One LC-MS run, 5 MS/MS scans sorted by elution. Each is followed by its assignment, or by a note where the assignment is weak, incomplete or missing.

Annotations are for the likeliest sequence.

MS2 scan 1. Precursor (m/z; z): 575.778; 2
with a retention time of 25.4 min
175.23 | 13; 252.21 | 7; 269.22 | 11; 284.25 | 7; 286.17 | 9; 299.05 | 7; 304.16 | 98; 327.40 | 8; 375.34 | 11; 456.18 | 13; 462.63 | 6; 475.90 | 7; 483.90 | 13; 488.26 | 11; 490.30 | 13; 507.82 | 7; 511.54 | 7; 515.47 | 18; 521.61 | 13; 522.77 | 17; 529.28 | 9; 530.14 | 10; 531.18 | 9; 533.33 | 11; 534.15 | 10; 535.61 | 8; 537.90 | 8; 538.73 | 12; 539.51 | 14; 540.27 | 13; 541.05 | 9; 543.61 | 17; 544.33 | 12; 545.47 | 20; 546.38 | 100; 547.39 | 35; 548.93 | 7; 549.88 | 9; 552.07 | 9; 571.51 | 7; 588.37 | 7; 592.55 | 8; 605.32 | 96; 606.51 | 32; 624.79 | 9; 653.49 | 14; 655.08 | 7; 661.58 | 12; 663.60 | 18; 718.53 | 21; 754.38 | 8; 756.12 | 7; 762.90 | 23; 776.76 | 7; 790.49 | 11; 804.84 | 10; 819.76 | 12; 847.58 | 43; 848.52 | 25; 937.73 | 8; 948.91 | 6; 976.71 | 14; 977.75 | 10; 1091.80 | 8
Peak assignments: nothing assigned
Proposed sequence: not identified
Neutral mass: 1149.541 Da

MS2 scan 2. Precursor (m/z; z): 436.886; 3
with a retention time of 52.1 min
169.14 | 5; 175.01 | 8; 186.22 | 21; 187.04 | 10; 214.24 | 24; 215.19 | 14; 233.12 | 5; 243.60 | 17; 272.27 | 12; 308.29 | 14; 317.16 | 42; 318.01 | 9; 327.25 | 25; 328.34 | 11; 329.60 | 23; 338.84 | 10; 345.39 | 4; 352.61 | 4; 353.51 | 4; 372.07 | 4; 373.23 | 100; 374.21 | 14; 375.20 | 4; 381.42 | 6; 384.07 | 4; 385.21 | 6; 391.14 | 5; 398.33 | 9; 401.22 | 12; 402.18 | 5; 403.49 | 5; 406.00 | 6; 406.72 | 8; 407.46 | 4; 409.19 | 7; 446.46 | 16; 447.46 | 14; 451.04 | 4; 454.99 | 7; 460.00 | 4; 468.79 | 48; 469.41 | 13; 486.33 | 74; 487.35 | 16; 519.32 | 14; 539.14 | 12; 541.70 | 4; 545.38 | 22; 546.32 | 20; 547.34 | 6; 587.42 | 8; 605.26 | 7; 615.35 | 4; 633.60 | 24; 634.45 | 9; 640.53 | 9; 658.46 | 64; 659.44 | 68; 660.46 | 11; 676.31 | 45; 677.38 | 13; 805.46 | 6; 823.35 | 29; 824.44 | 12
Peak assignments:
- 272.27: y2
- 317.16: y5^2
- 338.84: b7^2
- 373.23: y3
- 374.21: y3+i
- 468.79: b9^2
- 486.33: y4
- 487.35: y4+i
- 519.32: b10^2
- 605.26: b6
- 615.35: y5-H2O
- 676.31: b7
- 677.38: b7+i
- 823.35: b8
- 824.44: b8+i
Proposed sequence: VDDTSSAFITPR, 99%
Chemical formula: C56H89N15O21; Calculated monoisotopic mass: 1307.6357 Da; Bonds covered: 5 of 11; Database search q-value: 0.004; Taxon: Gallus gallus; Neutral mass: 1307.636 Da

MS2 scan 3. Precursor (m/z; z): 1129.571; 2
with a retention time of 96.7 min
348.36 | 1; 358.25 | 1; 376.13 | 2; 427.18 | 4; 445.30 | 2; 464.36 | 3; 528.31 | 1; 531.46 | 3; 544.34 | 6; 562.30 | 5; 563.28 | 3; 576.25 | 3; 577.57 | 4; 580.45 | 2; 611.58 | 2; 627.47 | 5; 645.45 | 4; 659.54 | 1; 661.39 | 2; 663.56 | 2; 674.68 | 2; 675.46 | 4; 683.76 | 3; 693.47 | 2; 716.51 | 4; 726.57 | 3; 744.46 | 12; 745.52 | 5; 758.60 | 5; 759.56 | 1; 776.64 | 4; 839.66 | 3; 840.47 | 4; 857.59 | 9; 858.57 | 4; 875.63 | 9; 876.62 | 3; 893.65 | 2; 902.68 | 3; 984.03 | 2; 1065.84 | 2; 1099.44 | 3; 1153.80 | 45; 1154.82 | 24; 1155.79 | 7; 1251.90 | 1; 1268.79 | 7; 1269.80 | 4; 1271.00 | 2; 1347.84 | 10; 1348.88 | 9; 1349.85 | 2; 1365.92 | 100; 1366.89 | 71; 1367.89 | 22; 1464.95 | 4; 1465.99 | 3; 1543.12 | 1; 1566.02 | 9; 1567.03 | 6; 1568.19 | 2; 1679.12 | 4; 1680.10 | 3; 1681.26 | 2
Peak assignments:
- 464.36: b4-NH3
- 531.46: y4
- 562.30: b5-H2O
- 577.57: y10^2
- 580.45: b5
- 659.54: y5
- 675.46: b6-H2O
- 683.76: y12^2
- 716.51: y6
- 776.64: b7-H2O
- 875.63: b8-H2O
- 893.65: b8
- 902.68: y7
- 1153.80: y10
- 1154.82: y10+i
- 1268.79: y11
- 1269.80: y11+i
- 1347.84: y12-H2O
- 1348.88: y12-H2O+i
- 1365.92: y12
- 1366.89: y12+i
- 1464.95: y13
- 1465.99: y13+i
- 1566.02: y14
- 1567.03: y14+i
- 1679.12: y15
- 1680.10: y15+i
Proposed sequence: EYTSVITVPN(deam)GGHWGKWGIR, 95%
Chemical formula: C104H152N28O29; Calculated monoisotopic mass: 2257.1280 Da; Bonds covered: 10 of 19; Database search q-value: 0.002; Taxon: Gallus gallus; Neutral mass: 2257.127 Da

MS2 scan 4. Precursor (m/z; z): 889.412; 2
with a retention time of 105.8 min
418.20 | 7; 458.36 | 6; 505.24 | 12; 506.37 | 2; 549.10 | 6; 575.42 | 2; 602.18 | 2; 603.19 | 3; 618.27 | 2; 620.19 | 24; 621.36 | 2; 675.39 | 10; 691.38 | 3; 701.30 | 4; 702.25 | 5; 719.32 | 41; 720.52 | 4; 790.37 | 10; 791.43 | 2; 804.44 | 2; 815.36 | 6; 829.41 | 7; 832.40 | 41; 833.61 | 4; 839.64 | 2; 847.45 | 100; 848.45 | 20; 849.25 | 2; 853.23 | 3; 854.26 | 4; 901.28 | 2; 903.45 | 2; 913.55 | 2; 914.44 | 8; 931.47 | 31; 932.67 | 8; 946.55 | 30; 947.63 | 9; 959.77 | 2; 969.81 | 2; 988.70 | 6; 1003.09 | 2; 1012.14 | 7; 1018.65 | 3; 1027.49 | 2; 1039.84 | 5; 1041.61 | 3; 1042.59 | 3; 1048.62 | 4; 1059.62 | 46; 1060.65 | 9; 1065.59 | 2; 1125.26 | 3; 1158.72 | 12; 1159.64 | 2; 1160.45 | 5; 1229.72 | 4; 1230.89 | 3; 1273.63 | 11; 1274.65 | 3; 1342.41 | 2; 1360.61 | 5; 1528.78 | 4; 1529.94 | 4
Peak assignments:
- 418.20: y3
- 505.24: y4
- 506.37: y4+i
- 549.10: b4
- 602.18: b5-H2O
- 603.19: b5-NH3
- 618.27: y5
- 620.19: b5
- 621.36: b5+i
- 675.39: y6
- 691.38: a6
- 701.30: b6-H2O
- 702.25: b6-NH3
- 719.32: b6
- 790.37: y7
- 791.43: y7+i
- 804.44: a7
- 815.36: b7-NH3
- 829.41: y8-H2O
- 832.40: b7
- 847.45: y8
- 848.45: y8+i
- 913.55: b8-H2O
- 914.44: b8-NH3
- 931.47: b8
- 946.55: y9
- 947.63: y9+i
- 1041.61: y10-H2O
- 1042.59: y10-NH3
- 1059.62: y10
- 1060.65: y10+i
- 1158.72: y11
- 1159.64: y11+i
- 1160.45: b11
- 1229.72: y12
- 1230.89: y12+i
- 1273.63: b12
- 1274.65: b12+i
- 1360.61: b13
- 1528.78: b14-H2O
- 1529.94: b14-H2O+i
Proposed sequence: (cam)-C(cam)SDEAVLVGDGLSWGR, 30%; C(cam)SD(cam)EAVLVGDGLSWGR, 25%; C(cam)SDE(cam)AVLVGDGLSWGR, 20%
Positional isomers that this scan does not fully resolve.
Neutral mass: 1776.809 Da

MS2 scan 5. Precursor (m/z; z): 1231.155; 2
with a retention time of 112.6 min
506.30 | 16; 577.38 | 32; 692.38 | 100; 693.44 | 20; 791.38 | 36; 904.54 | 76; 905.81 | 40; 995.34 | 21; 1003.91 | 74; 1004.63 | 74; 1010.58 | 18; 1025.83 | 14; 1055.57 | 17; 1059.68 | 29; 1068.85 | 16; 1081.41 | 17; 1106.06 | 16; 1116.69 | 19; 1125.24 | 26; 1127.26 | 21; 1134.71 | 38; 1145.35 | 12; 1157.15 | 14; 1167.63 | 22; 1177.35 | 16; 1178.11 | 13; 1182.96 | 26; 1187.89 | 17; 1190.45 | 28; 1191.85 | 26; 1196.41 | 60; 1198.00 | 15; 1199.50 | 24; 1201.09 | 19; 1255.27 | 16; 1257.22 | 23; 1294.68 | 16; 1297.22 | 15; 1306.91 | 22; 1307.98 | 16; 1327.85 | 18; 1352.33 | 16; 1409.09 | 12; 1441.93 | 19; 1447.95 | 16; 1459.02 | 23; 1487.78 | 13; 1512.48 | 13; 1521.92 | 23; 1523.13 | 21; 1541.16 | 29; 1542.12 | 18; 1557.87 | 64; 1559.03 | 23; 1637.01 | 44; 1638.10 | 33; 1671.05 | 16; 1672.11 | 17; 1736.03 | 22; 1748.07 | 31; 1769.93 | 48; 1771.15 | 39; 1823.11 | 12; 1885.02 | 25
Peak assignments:
- 506.30: y4
- 577.38: y5
- 692.38: y6
- 693.44: y6+i
- 791.38: y7
- 904.54: y8
- 1003.91: y9 or y19^2
- 1010.58: b10-NH3
- 1116.69: y10-H2O
- 1134.71: y10
- 1306.91: y12
- 1307.98: y12+i
- 1327.85: b13
- 1521.92: y14
- 1557.87: b15
- 1559.03: b15+i
- 1637.01: y15
- 1638.10: y15+i
- 1671.05: b16
- 1672.11: b16+i
- 1736.03: y16
- 1769.93: b17
- 1823.11: y17
- 1885.02: b18
Proposed sequence: NVLQPSSVDSQTAMVLVN(deam)AIVFK, 98%
Chemical formula: C109H181N27O35S; Calculated monoisotopic mass: 2460.2934 Da; Bonds covered: 11 of 22; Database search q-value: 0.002; Neutral mass: 2460.295 Da

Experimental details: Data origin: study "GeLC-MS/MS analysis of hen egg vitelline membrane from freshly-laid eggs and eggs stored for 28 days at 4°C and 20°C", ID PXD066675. The sample originates from Gallus gallus. The study asks how the proteome of the hen egg vitelline membrane changes during 28 days of egg storage at 4 °C and at 20 °C. Membranes from freshly laid eggs and from stored eggs were pooled (six pools of four eggs per condition) and analysed by label-free GeLC-MS/MS in technical triplicate. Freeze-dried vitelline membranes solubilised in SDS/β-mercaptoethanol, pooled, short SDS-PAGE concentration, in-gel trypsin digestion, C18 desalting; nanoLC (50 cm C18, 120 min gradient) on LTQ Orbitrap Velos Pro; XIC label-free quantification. Sample conditions: strain: Lohmann Tradition laying hens; material: egg vitelline membrane; time: 28 days storage; treatment: storage at 4 °C. Proteins were digested with trypsin. The measurements were made on LTQ Orbitrap Velos. Fragment m/z values are accurate only to about 0.5.